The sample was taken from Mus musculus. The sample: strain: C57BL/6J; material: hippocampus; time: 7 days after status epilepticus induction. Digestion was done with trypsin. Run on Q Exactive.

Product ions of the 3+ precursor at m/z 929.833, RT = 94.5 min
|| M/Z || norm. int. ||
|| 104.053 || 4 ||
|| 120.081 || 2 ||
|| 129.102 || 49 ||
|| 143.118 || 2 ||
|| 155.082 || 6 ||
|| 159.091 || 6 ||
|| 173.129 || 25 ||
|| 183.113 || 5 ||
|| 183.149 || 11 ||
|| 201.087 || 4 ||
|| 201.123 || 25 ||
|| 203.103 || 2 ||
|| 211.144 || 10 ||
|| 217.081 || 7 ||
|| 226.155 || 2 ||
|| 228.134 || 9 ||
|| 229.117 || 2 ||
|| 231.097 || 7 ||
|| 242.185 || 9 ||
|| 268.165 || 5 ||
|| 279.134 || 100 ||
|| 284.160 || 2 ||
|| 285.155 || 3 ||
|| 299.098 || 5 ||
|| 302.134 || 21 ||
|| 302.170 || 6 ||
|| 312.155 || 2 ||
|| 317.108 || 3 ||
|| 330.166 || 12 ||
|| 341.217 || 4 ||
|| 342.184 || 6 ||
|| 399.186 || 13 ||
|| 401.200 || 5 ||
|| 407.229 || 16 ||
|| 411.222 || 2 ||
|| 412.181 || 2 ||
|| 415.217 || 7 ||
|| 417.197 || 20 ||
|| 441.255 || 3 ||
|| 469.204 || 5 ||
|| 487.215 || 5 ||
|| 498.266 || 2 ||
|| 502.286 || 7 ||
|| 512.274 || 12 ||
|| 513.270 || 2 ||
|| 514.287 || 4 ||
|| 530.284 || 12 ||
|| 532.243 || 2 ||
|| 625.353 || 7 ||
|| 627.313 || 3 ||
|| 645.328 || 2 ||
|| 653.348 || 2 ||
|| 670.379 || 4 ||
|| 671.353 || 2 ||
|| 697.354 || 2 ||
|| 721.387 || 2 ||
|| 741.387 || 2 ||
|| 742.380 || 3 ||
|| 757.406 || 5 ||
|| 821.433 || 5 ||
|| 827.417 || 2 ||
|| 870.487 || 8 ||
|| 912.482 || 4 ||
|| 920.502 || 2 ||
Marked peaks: 279.134 [y2], 407.229 [y3], 821.433 [y7], 411.222 [y7++], 920.502 [y8], 201.123 [b2], 302.170 [b3], 417.197 [b4], 530.284 [b5], 757.406 [b7], 870.487 [b8], 183.113 [b2-H2O], 284.160 [b3-H2O], 399.186 [b4-H2O], 512.274 [b5-H2O], 625.353 [b6-H2O], 173.129 [a2], 502.286 [a5], 155.082 [internal GP], 183.149 [internal PL-CO], 201.087 [internal EA], 203.103 [internal TE-CO], 211.144 [internal PL], 217.081 [internal TD], 226.155 [internal KP], 228.134 [internal IN], 229.117 [internal DI], 231.097 [internal TE], 242.185 [internal LK], 268.165 [internal LGP], 285.155 [internal NIG], 302.134 [internal TEA], 312.155 [internal ITD-H2O], 317.108 [internal GGSD], 330.166 [internal ITD], 341.217 [internal IIN], 342.184 [internal PLM], 401.200 [internal VTEA], 415.217 [internal TEAL], 104.053 [Imm-M]
Possible identities:
  SITDIINIGIGGSDLGPLMVTEALKPY [90%]
Modifications: none | Formula: C125H207N29O40S | Matched intensity: 78% | Cleavages seen: 10 of 26 | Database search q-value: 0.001 | Precursor neutral mass: 2786.477 Da | Specificity: one end was not made by the enzyme | Order taken from the database: S1-I2, I6-N7, G9-M19, T21-L24, P26-Y27